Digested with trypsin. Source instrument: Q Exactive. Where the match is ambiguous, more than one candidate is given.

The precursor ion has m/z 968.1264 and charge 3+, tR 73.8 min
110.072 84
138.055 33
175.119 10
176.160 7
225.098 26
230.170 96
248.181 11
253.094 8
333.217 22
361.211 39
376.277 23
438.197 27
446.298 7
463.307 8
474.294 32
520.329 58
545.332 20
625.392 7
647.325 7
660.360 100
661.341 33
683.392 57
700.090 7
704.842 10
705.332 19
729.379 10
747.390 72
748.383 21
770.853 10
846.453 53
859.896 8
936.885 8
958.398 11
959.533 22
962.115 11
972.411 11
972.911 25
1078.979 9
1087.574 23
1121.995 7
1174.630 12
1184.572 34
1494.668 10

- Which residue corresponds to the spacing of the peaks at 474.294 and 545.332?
  Gap of 71.038 observed, consistent with residue mass 71.037 for alanine (A).

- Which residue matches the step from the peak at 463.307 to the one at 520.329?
  gap=57.022; residue=glycine (G); residue mass=57.021

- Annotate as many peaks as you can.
  imm H 110.072; int(HS) 225.098; whole tag 230.170; int(DH) 253.094; a1 333.217; b1 361.211; y1 376.277; int(PPQD) 438.197; a2 446.298; y2 463.307; b2 474.294; y3 520.329; b3 545.332; b4 660.360; y4 683.392; b11²⁺ 704.842; b5-H2O 729.379; b5 747.390; y5 846.453; y13²⁺ 859.896; b15²⁺ 936.885; y6 959.533; precursor-H2O³⁺ 962.115; b16²⁺ 972.411; y15-NH3²⁺ 972.911; y18²⁺ 1121.995; y9 1174.630; b9 1184.572; y11 1494.668

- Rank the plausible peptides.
  (tmt)-MLADSPPQDHSC(cam)C(cam)SGALYYGSK(tmt)
Match confidence: 0.99
Could also be: none

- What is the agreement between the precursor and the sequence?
  A theoretical m/z of 968.1240 puts the error at +2.5 ppm.

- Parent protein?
  Inter-alpha-trypsin inhibitor heavy chain 2 (ITIH2, A0ABI7Y5K4), residues 639 to 660.

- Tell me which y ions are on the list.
  y1, y2, y3, y4, y5, y6, y9, y11, y13 and y18.

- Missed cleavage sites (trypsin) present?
  None present.